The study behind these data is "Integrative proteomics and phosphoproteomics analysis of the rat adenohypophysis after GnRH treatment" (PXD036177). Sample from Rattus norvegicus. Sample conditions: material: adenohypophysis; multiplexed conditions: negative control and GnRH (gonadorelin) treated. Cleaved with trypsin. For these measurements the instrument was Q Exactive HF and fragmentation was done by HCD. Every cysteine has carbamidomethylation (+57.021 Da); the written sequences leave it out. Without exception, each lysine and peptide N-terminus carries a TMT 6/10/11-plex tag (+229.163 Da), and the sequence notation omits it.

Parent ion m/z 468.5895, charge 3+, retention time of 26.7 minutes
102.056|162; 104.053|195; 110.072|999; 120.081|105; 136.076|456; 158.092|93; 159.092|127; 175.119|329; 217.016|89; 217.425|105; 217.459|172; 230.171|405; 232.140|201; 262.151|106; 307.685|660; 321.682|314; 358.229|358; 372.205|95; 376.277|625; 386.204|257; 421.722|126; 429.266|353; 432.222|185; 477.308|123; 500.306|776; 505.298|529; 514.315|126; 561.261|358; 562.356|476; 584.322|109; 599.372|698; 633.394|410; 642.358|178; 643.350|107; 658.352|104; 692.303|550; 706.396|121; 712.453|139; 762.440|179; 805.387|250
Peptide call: QAAVLMEQER (very high, 99%)
Modifications: only the fixed ones | Theoretical neutral mass: 1402.7441 Da | Share of listed intensity explained: 41% | Observed mass: 1402.747 Da
Fragment annotation: 500.306: b3; 599.372: b4; 692.303: y5; 230.171: tag ion; 358.229: b1; 561.261: y4; 429.266: b2; 175.119: y1; 805.387: y6; 104.053: immonium M; 432.222: y3; 102.056: immonium E; 712.453: b5; 158.092: y1-NH3